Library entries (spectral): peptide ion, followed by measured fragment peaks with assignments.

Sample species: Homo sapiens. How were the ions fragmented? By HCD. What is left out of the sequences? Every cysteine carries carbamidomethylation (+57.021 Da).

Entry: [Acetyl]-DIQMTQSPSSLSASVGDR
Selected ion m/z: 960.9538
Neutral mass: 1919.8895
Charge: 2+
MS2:
> [101.071,0.15] <immonium Q>
> [110.071,0.07]
> [120.081,0.14]
> [129.102,0.09]
> [133.043,0.11]
> [136.075,0.07]
> [137.116,0.09]
> [155.081,0.08]
> [169.097,0.06]
> [171.076,0.13]
> [175.119,0.47] <y1>
> [183.113,0.09] <SL-H2O internal>
> [185.128,0.10]
> [201.123,0.06] <SL internal>
> [209.128,0.07]
> [213.123,0.09]
> [216.098,0.07] <QS internal>
> [225.123,0.14]
> [227.175,0.07]
> [228.134,0.06]
> [230.113,0.07] <TQ internal>
> [243.133,0.92] <a2>
> [253.118,0.06] <b2-H2O>
> [270.144,0.14] <SSL-H2O internal>
> [271.128,0.26] <b2>
> [284.124,0.13]
> [288.155,0.38] <SSL internal>
> [315.157,0.22]
> [317.146,0.09] <TQS internal>
> [339.167,0.07]
> [343.143,0.08]
> [347.168,0.21] <y3>
> [381.176,0.22] <b3-H2O>
> [383.230,0.06]
> [397.208,0.13]
> [399.187,0.86] <b3>
> [446.235,0.08] <y4>
> [462.225,0.10]
> [468.243,0.08]
> [480.246,0.08]
> [498.255,0.08]
> [530.225,0.17] <b4>
> [533.268,0.17] <y5>
> [549.256,0.13]
> [604.297,0.10]
> [613.263,0.11] <b5-H2O>
> [622.364,0.40]
> [631.271,0.08] <b5>
> [691.335,0.30] <y7>
> [735.454,0.06]
> [763.373,0.07]
> [804.419,0.11] <y8>
> [891.454,0.09] <y9>
> [942.472,0.08]
> [978.482,0.09] <y10>
> [1057.523,0.09] <y11-H2O>
> [1075.537,1.00] <y11>
> [1135.452,0.06]
> [1162.569,0.65] <y12>
> [1206.498,0.07]
> [1273.603,0.15] <y13-NH3>
> [1290.628,0.21] <y13>
> [1391.674,0.32] <y14>
> [1522.714,0.14] <y15>
Reliability: 0.99

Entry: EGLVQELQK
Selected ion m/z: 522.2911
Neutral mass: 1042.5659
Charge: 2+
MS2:
> [120.081,0.01]
> [129.102,0.05] <y1-H2O>
> [130.086,0.06] <y1-NH3>
> [147.113,0.20] <y1>
> [169.061,0.07] <b2-H2O>
> [185.165,0.06] <LV-CO internal>
> [187.072,0.14] <b2>
> [213.160,0.04] <LV internal>
> [228.135,0.05] <VQ internal>
> [242.150,0.02] <LQ internal>
> [254.150,0.09]
> [257.163,0.02] <y2-H2O>
> [258.109,0.04] <QE internal>
> [258.145,0.06] <y2-NH3>
> [272.161,0.02] <a3>
> [275.171,0.10] <y2>
> [282.146,0.08] <b3-H2O>
> [286.135,0.01]
> [299.062,0.01]
> [300.156,0.19] <b3>
> [314.180,0.02] <y5-H2O++>
> [323.183,0.04] <y5++>
> [353.177,0.02]
> [353.219,0.45]
> [364.203,0.05] <y6-NH3++>
> [371.189,0.02]
> [371.231,0.04] <y3-NH3>
> [372.717,0.16] <y6++>
> [381.214,0.21] <b4-H2O>
> [388.256,0.12] <y3>
> [398.240,0.04] <GLVQ internal>
> [399.225,0.02] <b4>
> [401.776,0.02]
> [429.260,0.06] <y7++>
> [470.261,0.01] <LVQE internal>
> [499.293,0.02] <y4-H2O>
> [500.279,0.02]
> [503.785,0.02]
> [504.282,0.04]
> [506.245,0.02]
> [509.271,0.07] <b5-H2O>
> [513.286,0.02] <prec-H2O++>
> [517.299,0.42] <y4>
> [519.047,0.02]
> [548.362,0.01]
> [564.318,0.02]
> [609.337,0.02]
> [611.304,0.01]
> [627.344,0.10] <y5-H2O>
> [628.331,0.29] <y5-NH3>
> [638.312,0.13] <b6-H2O>
> [645.358,1.00] <y5>
> [672.869,0.05]
> [681.373,0.02]
> [681.875,0.02]
> [727.400,0.02] <y6-NH3>
> [728.374,0.02]
> [744.426,0.56] <y6>
> [748.714,0.01]
> [749.976,0.01]
> [751.402,0.05] <b7-H2O>
> [857.511,0.07] <y7>
> [897.468,0.02] <b8>
> [914.532,0.04] <y8>
Reliability: 0.99

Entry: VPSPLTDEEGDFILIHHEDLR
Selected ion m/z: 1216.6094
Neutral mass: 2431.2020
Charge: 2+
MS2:
> [110.071,0.15] <immonium H>
> [120.081,0.07] <immonium F>
> [129.102,0.25]
> [136.076,0.15]
> [147.113,0.06]
> [167.081,0.07] <PS-H2O internal>
> [169.133,0.18] <a2>
> [175.119,0.50] <y1>
> [181.097,0.07]
> [183.149,0.07] <PL-CO internal>
> [185.091,0.08] <PS internal>
> [197.128,0.21] <b2>
> [211.143,0.09] <PL internal>
> [284.161,0.08] <b3>
> [288.202,1.00] <y2>
> [325.150,0.07]
> [399.225,0.06] <SPLT internal>
> [403.228,0.16] <y3>
> [427.216,0.08] <PLTD internal>
> [480.253,0.07]
> [494.298,0.07] <b5>
> [497.282,0.80]
> [532.270,0.16] <y4>
> [568.316,0.29]
> [611.305,0.08] <PSPLTD internal>
> [647.315,0.17]
> [667.390,0.07]
> [669.334,0.39] <y5>
> [710.367,0.07] <b7>
> [732.879,0.07] <y12++>
> [768.435,0.41]
> [769.425,0.08]
> [806.390,0.81] <y6>
> [812.370,0.08]
> [848.413,0.07]
> [867.497,0.18]
> [913.458,0.07]
> [919.468,0.32] <y7>
> [938.536,0.26]
> [1032.555,0.44] <y8>
> [1075.039,0.30] <y18++>
> [1075.525,0.45]
> [1085.620,0.30]
> [1086.597,0.24]
> [1103.554,0.07]
> [1119.064,0.07]
> [1140.497,0.09] <b11>
> [1141.528,0.06]
> [1145.637,0.07] <y9>
> [1167.063,0.09] <y20++>
> [1167.563,0.32]
> [1198.690,0.08]
> [1207.582,0.07] <prec-H2O++>
> [1208.092,0.17] <prec-NH3++>
> [1214.670,0.20]
> [1218.613,0.15]
> [1292.689,0.23] <y10>
> [1446.691,0.07]
> [1447.713,0.08] <y12-NH3>
> [1465.747,0.08]
> [1484.801,0.07]
> [1594.769,0.08]
> [1714.908,0.49]
> [1934.766,0.20]
Reliability: 0.99

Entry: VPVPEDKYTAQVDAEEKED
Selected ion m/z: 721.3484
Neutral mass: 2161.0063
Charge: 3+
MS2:
> [129.103,0.09]
> [169.135,0.23] <a2>
> [197.130,0.36] <b2>
> [213.994,0.07]
> [230.013,0.05]
> [231.021,0.06]
> [232.005,0.01]
> [240.135,0.04]
> [242.000,0.03]
> [245.078,0.04] <y2-H2O>
> [255.021,0.10]
> [255.990,0.02]
> [258.148,0.02]
> [271.015,0.05]
> [273.031,0.04]
> [275.010,0.12]
> [284.011,0.18]
> [288.042,0.04]
> [289.027,0.06]
> [296.199,0.11] <b3>
> [299.995,0.04]
> [313.026,1.00]
> [315.042,0.06]
> [317.021,0.17]
> [330.053,0.08]
> [342.131,0.03] <PED internal>
> [391.185,0.05] <y3>
> [470.227,0.05] <PEDK internal>
> [471.990,0.03]
> [496.997,0.08]
> [507.975,0.03]
> [508.997,0.03]
> [509.996,0.05]
> [520.226,0.04] <y4>
> [523.994,0.01]
> [529.015,0.02]
> [539.010,0.06]
> [542.009,0.02]
> [583.034,0.02]
> [584.320,0.05]
> [590.904,0.01]
> [622.950,0.04] <y16+++>
> [623.282,0.06] <y16+++ M+1>
> [633.294,0.03] <PEDKY internal>
> [649.270,0.03] <y5>
> [652.332,0.03]
> [699.352,0.02]
> [702.292,0.02] <y6-H2O>
> [802.883,0.03]
> [805.379,0.03]
> [835.337,0.10] <y7>
> [867.404,0.07]
> [885.414,0.02]
> [924.911,0.03] <y16-H2O++>
> [925.413,0.06] <y16-NH3++>
> [933.440,0.05]
> [933.922,0.39] <y16++>
> [983.462,0.07] <y17++>
> [983.945,0.06]
> [1031.988,0.02] <y18++>
> [1032.498,0.05]
> [1133.509,0.03] <y10>
> [1147.532,0.03]
> [1234.557,0.04] <y11>
Reliability: 0.99

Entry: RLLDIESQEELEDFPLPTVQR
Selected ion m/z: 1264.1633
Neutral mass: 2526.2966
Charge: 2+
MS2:
> [175.120,0.14] <y1>
> [286.153,0.02] <y2-NH3>
> [342.206,0.06] <LLD internal>
> [383.279,0.05] <b3>
> [481.282,0.06] <b4-NH3>
> [498.306,0.55] <b4>
> [557.333,0.09]
> [583.328,0.06] <y5-NH3>
> [600.353,0.05] <y5>
> [611.396,0.02] <b5>
> [739.423,0.10]
> [740.431,0.15] <b6>
> [800.434,0.05]
> [810.488,0.10] <y7>
> [831.342,0.02]
> [928.471,0.04]
> [929.470,0.05]
> [929.953,0.03]
> [939.535,0.08] <y8-H2O>
> [949.568,0.06]
> [957.555,1.00] <y8>
> [966.590,0.04]
> [972.503,0.10]
> [973.519,0.06]
> [1057.533,0.05]
> [1072.586,0.09] <y9>
> [1084.570,0.06] <b9>
> [1093.566,0.23]
> [1094.064,0.37]
> [1096.645,0.04]
> [1113.657,0.54]
> [1115.675,0.06]
> [1152.078,0.02]
> [1170.595,0.05]
> [1211.675,0.05]
> [1213.625,0.06] <b10>
> [1228.692,0.05]
> [1242.163,0.06]
> [1243.140,0.08]
> [1248.618,0.02]
> [1249.663,0.02]
> [1255.172,0.12] <prec-H2O++>
> [1255.658,0.43] <prec-NH3++>
> [1257.673,0.04]
> [1266.128,0.63]
> [1266.674,0.06]
> [1314.730,0.06] <y11>
> [1414.695,0.08]
> [1415.673,0.09]
> [1443.770,0.04] <y12>
> [1444.751,0.02]
> [1455.734,0.08] <b12>
> [1553.767,0.06] <b13-NH3>
> [1570.769,0.64] <b13>
> [1717.854,0.02] <b14>
> [1718.857,0.05]
> [1719.837,0.02]
> [1787.926,0.05] <y15>
> [1927.996,0.06] <b16>
> [2030.028,0.19] <y17>
> [2031.989,0.10]
> [2354.239,0.06] <y20-NH3>
> [2372.301,0.02]
> [2373.186,0.02]
Reliability: 0.99